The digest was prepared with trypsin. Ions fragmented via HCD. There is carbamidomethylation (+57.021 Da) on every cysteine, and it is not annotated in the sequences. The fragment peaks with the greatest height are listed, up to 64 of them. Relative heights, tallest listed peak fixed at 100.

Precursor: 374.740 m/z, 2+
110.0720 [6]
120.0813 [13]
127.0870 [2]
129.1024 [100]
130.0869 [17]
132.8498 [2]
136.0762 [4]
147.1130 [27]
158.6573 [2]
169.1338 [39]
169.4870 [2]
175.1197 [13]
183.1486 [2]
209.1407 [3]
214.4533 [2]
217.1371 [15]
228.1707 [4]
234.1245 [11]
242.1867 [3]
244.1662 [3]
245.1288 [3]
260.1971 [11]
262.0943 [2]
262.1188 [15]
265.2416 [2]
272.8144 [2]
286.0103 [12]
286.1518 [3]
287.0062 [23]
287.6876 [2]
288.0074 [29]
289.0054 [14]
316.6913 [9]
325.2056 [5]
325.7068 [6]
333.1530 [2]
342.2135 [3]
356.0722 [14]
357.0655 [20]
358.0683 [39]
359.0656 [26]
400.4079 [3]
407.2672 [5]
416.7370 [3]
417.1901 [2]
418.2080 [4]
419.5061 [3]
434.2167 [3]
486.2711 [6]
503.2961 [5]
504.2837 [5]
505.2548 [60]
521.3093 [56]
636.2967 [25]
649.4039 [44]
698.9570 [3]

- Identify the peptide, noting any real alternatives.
  VKNFLK (prob. 99%)

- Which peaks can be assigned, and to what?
  - F immonium, 120.0813
- y1-H2O, 129.1024
- y1-NH3, 130.0869
- y1, 147.1130
- b2, 228.1707
- y2-H2O, 242.1867
- y2, 260.1971
- y5-NH3++, 316.6913
- y5++, 325.2056
- b3, 342.2135
- y3, 407.2672
- y4-H2O, 503.2961
- y4-NH3, 504.2837
- y4, 521.3093
- y5, 649.4039

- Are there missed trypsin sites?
  It contains 1, located after K2.

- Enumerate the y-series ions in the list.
  y1, y2, y3, y4 and y5.